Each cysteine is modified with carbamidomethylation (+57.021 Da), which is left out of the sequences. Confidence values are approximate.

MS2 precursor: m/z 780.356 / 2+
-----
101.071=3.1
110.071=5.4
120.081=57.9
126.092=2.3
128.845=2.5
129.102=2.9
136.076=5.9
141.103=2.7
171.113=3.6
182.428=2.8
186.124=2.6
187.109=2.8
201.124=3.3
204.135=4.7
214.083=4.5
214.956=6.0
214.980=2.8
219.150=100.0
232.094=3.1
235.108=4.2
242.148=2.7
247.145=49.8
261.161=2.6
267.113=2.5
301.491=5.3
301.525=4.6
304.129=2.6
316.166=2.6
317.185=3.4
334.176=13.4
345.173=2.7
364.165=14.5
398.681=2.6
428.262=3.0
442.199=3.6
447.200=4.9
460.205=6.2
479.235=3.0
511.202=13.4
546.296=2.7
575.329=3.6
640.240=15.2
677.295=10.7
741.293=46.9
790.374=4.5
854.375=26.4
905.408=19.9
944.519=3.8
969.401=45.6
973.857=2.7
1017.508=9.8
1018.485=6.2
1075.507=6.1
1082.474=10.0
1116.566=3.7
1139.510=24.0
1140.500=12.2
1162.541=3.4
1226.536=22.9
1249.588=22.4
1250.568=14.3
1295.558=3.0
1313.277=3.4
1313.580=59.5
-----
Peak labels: 219.150 -> a2, 1313.580 -> y12, 120.081 -> imm. F, 247.145 -> b2, 741.293 -> y6, 969.401 -> y8, 854.375 -> y7, 1139.510 -> y10, 1226.536 -> y11, 905.408 -> y8-CH4SO, 640.240 -> y5, 364.165 -> y3, 334.176 -> b3, 511.202 -> y4, 677.295 -> y6-CH4SO, 1082.474 -> y9, 1018.485 -> y9-CH4SO, 1075.507 -> y10-CH4SO, 447.200 -> y4-CH4SO, 204.135 -> y2, 790.374 -> y7-CH4SO, 214.083 -> SSG-H2O internal, 235.108 -> FS internal, 171.113 -> GL internal, 1162.541 -> y11-CH4SO, 232.094 -> SSG internal, 1295.558 -> y12-H2O, 129.102 -> y1-H2O, 187.109 -> y2-NH3, 186.124 -> y2-H2O, 316.166 -> b3-H2O
Rank 1: VFSSGLDITEM(ox)CGK [secure, 99%]
Modifications: oxidation on M11
Chemical formula: C65H106N16O24S2
Explained intensity: 79%
Protein match: Enoyl-CoA delta isomerase 1, mitochondrial (ECI1, A0A8V0YYX3)
Organism: Gallus gallus
Stretches of unproven order: V1-F2, G13-K14

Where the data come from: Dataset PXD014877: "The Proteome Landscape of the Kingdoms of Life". Experimental condition: organism: Gallus gallus; fraction: high-pH fraction 7. Digestion: trypsin. Instrument used: Q Exactive. Fragmentation used: HCD.